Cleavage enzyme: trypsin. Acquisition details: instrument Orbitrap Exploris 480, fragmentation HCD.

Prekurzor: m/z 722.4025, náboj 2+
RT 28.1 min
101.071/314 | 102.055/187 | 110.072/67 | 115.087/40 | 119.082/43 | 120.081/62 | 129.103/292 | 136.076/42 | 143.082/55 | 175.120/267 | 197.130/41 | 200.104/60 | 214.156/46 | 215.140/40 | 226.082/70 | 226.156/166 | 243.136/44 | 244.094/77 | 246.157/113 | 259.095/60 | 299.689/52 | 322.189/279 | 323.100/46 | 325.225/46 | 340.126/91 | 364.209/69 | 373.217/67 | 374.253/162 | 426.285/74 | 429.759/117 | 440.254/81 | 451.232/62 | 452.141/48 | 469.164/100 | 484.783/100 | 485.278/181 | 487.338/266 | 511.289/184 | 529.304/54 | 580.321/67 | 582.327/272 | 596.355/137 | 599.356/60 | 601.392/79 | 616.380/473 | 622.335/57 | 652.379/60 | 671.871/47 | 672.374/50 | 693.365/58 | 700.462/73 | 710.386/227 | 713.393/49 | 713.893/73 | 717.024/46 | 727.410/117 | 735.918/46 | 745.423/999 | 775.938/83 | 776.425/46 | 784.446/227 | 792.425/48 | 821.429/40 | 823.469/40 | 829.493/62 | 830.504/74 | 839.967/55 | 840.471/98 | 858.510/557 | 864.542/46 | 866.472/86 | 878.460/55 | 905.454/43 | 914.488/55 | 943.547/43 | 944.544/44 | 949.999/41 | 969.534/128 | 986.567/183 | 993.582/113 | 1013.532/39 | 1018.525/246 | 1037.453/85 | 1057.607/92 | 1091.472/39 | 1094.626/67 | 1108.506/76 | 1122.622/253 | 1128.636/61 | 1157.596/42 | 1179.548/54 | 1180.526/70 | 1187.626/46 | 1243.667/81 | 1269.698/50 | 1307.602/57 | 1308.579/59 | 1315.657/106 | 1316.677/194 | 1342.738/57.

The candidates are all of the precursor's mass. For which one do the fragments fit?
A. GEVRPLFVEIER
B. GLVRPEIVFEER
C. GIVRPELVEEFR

Pick C, GIVRPELVEEFR. Matching the b and y ions to the spectrum gives 4 for A, 7 for B and 11 for C.

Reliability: 99%
Fragment annotation: imm(E) at 102.055; imm(F) at 120.081; y1 at 175.120; y2 at 322.189; b4 at 426.285; y3 at 451.232; b6 at 652.379; precursor-H2O 2+ at 713.393; precursor-NH3 2+ at 713.893; y6 at 792.425; b8 at 864.542; b9 at 993.582; y8 at 1018.525; a10 at 1094.626; b10 at 1122.622; y9-NH3 at 1157.596; b11 at 1269.698